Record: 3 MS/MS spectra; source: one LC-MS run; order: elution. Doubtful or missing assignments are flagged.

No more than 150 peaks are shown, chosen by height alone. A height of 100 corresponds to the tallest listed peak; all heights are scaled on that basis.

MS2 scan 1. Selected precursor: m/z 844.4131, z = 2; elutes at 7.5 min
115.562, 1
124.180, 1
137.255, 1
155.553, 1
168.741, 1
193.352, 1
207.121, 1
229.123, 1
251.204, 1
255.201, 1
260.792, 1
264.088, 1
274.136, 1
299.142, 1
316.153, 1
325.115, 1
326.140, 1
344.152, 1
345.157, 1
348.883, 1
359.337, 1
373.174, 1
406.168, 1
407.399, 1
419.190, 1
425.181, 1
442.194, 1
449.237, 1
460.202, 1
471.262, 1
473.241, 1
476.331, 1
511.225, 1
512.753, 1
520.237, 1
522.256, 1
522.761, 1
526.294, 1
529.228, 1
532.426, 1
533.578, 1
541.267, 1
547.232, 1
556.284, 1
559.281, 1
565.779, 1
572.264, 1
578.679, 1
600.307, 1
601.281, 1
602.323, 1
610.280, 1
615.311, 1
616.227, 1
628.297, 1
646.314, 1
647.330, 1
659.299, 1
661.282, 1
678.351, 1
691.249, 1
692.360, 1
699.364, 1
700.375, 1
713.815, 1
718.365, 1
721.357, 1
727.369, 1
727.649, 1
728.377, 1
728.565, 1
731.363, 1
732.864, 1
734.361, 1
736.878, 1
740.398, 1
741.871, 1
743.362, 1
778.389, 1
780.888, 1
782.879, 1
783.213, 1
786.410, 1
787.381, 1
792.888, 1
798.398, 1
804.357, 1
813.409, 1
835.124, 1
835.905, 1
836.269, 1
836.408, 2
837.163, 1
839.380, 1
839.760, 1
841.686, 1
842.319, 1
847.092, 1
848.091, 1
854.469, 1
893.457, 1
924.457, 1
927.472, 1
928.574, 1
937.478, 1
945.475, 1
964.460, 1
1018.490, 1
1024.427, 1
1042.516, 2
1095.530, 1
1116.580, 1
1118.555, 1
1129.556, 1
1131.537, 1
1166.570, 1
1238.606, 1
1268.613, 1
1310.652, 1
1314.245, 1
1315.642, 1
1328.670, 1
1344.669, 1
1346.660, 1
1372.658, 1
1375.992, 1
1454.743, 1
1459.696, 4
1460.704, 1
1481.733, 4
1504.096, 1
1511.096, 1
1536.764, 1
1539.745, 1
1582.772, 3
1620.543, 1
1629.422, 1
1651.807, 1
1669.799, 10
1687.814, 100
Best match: EVSGSVSPGTKSEVHTS (probable, 90%)
Peak annotations:
344.15 y3
572.26 y5
659.30 y6
787.38 y7
945.48 y9
473.24 y9²⁺
1042.52 y10
1129.56 y11
1315.64 y13
1372.66 y14
1459.70 y15
316.15 b3
373.17 b4
460.20 b5
559.28 b6
646.31 b7
743.36 b8
1344.67 b14
1481.73 b15
1582.77 b16
326.14 y3-H2O
512.75 y10-H2O²⁺
721.36 y15-H2O²⁺
442.19 b5-H2O
541.27 b6-H2O
628.30 b7-H2O
732.86 b15-NH3²⁺
782.88 b16-H2O²⁺
835.91 precursor-NH3²⁺
1687.81 precursor
345.16 y3+i
836.41 precursor-NH3²⁺+i
1460.70 y15+i

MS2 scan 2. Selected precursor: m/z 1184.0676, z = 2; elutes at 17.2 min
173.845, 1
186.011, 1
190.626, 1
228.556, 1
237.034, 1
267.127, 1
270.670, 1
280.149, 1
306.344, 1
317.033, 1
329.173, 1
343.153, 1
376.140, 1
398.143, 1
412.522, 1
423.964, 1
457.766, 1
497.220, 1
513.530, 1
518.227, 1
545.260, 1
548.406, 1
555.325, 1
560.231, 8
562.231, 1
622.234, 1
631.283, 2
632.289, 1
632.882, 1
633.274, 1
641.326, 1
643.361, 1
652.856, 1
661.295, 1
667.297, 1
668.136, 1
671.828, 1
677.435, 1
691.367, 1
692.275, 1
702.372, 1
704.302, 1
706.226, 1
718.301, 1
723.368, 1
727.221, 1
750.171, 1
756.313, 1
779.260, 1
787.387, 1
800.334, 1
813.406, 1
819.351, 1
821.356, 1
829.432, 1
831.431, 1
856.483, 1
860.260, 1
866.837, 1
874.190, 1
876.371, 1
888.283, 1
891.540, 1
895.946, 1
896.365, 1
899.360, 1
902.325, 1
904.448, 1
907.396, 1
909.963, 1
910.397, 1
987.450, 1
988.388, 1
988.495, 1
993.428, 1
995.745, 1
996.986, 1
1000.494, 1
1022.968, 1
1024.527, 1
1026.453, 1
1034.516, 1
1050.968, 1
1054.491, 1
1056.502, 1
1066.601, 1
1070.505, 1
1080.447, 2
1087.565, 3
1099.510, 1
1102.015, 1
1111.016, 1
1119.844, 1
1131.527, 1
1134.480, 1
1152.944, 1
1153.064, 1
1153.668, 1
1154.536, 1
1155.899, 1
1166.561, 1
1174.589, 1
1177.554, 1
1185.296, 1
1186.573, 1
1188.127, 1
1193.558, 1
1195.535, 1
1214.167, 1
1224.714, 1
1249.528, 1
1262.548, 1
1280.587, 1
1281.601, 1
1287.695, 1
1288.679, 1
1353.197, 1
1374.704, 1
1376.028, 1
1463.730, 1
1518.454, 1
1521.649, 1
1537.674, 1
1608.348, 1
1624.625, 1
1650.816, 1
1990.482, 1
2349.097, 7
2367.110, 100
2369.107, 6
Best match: GLVERM(ox)QSAVSISSSTSAPSDNQ (possible, 60%) or something unlisted (possible, 40%)
Peak annotations:
376.14 y3
560.23 y5
718.30 y7
819.35 y8
993.43 y10
1080.45 y11
1280.59 y13
1537.67 y16
555.33 b5
702.37 b6
988.50 b9
1087.57 b10
1174.59 b11
1287.70 b12
1374.70 b13
904.45 b18²⁺
1111.02 b22²⁺
1262.55 y13-H2O
813.41 b7-NH3
895.95 b18-NH3²⁺
1102.02 b22-H2O²⁺
2367.11 precursor

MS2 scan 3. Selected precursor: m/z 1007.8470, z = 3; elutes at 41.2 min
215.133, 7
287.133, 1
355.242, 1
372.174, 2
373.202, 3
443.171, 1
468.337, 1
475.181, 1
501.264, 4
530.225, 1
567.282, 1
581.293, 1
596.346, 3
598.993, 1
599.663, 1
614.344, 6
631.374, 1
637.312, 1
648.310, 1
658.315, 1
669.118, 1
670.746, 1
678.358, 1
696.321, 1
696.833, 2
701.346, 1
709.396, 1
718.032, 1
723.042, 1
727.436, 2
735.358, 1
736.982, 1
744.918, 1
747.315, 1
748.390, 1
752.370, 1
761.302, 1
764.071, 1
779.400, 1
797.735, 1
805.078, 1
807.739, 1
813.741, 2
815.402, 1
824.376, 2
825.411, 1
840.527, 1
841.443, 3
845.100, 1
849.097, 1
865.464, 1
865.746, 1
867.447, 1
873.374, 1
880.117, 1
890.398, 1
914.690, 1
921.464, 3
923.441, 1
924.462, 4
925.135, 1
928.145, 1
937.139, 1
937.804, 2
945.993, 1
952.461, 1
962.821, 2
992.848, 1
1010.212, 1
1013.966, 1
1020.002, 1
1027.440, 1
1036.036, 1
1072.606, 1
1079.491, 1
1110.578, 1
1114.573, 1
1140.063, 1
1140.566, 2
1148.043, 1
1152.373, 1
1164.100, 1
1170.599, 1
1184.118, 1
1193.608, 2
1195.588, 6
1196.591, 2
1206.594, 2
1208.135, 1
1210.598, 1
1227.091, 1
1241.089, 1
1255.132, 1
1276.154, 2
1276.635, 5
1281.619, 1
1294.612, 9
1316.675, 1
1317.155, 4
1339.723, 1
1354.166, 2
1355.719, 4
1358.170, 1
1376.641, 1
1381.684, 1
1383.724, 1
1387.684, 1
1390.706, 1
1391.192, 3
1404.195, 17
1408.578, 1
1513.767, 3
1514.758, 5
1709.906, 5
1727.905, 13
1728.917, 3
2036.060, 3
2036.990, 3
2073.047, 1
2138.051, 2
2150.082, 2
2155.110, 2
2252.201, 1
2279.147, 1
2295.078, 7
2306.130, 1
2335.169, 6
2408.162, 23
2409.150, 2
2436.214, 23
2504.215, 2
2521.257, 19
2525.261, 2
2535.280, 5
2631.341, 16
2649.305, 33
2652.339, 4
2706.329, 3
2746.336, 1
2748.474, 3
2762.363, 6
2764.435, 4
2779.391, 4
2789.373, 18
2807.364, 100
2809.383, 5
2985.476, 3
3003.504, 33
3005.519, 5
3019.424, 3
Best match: EEIPPADLSDQVPDTESETKILLQGTPV (probable, 90%)
Peak annotations:
373.20 y4
501.26 y5
614.34 y6
727.44 y7
840.53 y8
1727.91 y16
372.17 b3
637.31 b6
952.46 b9
1294.61 b12
2295.08 b21
1148.04 b21²⁺
2408.16 b22
2521.26 b23
2649.31 b24
2706.33 b25
2807.36 b26
1404.20 b26²⁺
596.35 y6-H2O
1709.91 y16-H2O
1184.12 y22-H2O²⁺
2535.28 y24-H2O
1316.68 y25-H2O²⁺
1317.16 y25-NH3²⁺
1195.59 b22-H2O²⁺
2504.22 b23-NH3
2631.34 b24-H2O
2789.37 b26-H2O
924.46 a9
2779.39 a26
287.13 int QGT
581.29 int PPADLS
1728.92 y16+i
2409.15 b22+i

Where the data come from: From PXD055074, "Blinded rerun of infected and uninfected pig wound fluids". Sample origin: Sus scrofa domesticus. The sample: material: wound fluid from dressing; time: 24 hours post infection (day 1); extract: endogenous peptides (30 kDa filtrate). Proteins were digested with trypsin. The mass spectrometer was timsTOF HT.